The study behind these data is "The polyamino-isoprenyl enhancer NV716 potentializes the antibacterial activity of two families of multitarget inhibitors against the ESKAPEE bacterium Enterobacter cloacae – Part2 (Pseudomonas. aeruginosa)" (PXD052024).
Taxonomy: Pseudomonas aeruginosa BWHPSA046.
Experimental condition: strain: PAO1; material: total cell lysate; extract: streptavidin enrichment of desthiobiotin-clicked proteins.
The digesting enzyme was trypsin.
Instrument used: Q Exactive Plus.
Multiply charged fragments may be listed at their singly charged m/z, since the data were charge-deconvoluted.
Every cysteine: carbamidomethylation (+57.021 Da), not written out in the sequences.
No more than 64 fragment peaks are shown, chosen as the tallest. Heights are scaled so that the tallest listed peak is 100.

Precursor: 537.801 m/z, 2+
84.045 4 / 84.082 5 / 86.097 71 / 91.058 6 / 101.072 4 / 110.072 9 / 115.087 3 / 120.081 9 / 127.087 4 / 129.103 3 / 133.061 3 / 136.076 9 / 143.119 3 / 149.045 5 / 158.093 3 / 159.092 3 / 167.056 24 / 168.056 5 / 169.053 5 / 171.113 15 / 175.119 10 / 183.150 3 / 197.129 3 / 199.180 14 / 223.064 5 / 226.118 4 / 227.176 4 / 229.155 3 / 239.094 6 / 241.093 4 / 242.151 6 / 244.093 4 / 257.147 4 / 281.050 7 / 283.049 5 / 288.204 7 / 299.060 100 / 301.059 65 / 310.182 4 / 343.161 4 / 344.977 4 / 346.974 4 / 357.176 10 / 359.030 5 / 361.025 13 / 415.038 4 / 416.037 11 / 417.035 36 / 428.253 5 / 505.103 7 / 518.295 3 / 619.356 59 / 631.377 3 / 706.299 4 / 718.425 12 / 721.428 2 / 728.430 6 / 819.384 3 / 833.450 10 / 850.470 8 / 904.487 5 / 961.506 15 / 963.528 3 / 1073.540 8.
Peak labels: 175.119 [y1], 619.356 [y5], 310.182 [y5(2+)], 718.425 [y6], 833.450 [y7], 904.487 [y8], 961.506 [y9], 171.113 [b2], 242.151 [b3], 357.176 [b4], 158.093 [y1-NH3], 143.119 [a2], 244.093 [int(GAD)], 343.161 [int(GADV)], 86.097 [L/I immonium], 120.081 [F immonium]
Putative peptide: LGADVPVFTR
Estimated confidence: almost certain, 99%
Mods: none; Explained intensity: 35%; Bonds covered: 6 of 9; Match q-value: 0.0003; Neutral mass: 1073.587 Da; Stretches of unproven order: P6-T9